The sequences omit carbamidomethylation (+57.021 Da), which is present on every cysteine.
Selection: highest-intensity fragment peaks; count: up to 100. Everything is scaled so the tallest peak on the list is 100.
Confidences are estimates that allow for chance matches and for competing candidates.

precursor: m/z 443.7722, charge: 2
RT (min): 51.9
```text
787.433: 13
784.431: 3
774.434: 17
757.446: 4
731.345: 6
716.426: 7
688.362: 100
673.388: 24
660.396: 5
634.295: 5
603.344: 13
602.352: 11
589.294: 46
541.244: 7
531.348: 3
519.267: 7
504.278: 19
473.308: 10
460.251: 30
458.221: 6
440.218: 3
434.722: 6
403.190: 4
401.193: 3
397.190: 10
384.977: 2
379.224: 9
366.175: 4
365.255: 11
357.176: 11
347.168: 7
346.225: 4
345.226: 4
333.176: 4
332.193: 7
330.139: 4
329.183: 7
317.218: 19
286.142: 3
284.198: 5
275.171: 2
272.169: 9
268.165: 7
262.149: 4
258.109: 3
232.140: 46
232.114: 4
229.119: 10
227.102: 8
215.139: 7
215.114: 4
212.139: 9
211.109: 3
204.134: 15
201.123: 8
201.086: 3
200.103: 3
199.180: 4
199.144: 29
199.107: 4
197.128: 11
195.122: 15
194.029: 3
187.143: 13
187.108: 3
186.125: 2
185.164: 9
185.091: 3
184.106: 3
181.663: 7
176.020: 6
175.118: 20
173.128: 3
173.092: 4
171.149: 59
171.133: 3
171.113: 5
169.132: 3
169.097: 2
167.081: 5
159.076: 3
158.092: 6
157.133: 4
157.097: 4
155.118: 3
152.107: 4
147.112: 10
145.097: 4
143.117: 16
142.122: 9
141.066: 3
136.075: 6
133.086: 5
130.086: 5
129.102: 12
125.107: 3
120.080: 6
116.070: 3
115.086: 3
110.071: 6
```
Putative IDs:
#1 GLLVTAGAGK | 90%
Modifications: none
Molecular formula: C39H71N11O12
Monoisotopic mass: 885.5284 Da
Share of listed intensity explained: 14%
Cleavages seen: 7 of 9
Protein match: Conserved protein (Rv2683, I6X540)
Residues: 51-60
Protein's organism: Mycobacterium tuberculosis
Peptide ends: one end was not made by the enzyme
Order taken from the database: G1-L2, T5-A6
Marked peaks:
129.10	y(1)-H2O
130.09	y(1)-NH3
143.12	a(2)
147.11	y(1)
171.11	b(2)
186.13	y(2)-H2O
187.11	y(2)-NH3
204.13	y(2)
275.17	y(3)
284.20	b(3)
332.19	y(4)
365.26	b(4)-H2O
504.28	y(6)
603.34	y(7)
716.43	y(8)

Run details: Origin (species): Mycobacterium tuberculosis H37Rv. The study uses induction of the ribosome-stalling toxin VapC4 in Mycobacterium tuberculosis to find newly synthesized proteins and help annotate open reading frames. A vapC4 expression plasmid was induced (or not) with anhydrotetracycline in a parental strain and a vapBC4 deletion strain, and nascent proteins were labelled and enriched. For digestion, trypsin was used. The instrument was Orbitrap Eclipse.